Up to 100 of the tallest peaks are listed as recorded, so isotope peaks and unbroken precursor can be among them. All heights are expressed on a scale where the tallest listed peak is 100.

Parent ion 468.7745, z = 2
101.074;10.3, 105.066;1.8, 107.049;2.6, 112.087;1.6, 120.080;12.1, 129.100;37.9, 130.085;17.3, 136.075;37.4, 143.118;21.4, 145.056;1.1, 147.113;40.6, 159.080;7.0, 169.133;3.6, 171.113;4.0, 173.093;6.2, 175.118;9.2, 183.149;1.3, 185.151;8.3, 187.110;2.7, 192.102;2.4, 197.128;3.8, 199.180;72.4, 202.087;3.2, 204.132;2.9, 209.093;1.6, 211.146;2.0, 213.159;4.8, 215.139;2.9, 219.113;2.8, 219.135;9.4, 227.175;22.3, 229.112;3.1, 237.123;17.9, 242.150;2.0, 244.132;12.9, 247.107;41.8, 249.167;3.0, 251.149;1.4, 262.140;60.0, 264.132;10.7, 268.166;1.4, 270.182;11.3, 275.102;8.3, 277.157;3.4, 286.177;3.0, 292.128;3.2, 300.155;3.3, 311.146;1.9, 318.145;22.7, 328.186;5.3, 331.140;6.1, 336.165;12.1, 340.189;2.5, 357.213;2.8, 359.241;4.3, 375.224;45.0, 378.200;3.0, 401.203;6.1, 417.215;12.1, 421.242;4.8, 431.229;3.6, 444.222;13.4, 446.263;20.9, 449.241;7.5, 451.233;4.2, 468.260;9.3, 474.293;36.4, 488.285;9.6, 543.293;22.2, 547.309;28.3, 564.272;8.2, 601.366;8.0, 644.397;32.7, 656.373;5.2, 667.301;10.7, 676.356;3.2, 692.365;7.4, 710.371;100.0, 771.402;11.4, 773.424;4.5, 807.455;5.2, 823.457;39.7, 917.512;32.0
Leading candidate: ILYTALDK
ID confidence: very strong
Competing matches: none found
Chemical formula: C44H73N9O13; Theoretical neutral mass: 935.5328 Da; Precursor mass error: +1.8 ppm; Matched intensity: 49%; Bond coverage: 7 of 7; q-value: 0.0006; Neutral mass: 935.534 Da; Residues whose order the peaks leave open: none
Peak assignments:
710.371  y6
199.180  a2
262.140  y2
375.224  y3
147.113  y1
823.457  y7
136.075  imm. Y
547.309  y5
227.175  b2
446.263  y4
130.085  y1-17
244.132  y2-18
449.241  internal LYTA
692.365  y6-18
173.093  internal TA
401.203  internal TALD
277.157  internal LY
300.155  internal ALD
286.177  internal TAL
378.200  internal LYT
357.213  y3-18
268.166  internal TAL-18

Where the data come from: The peptides come from proteins digested with trypsin.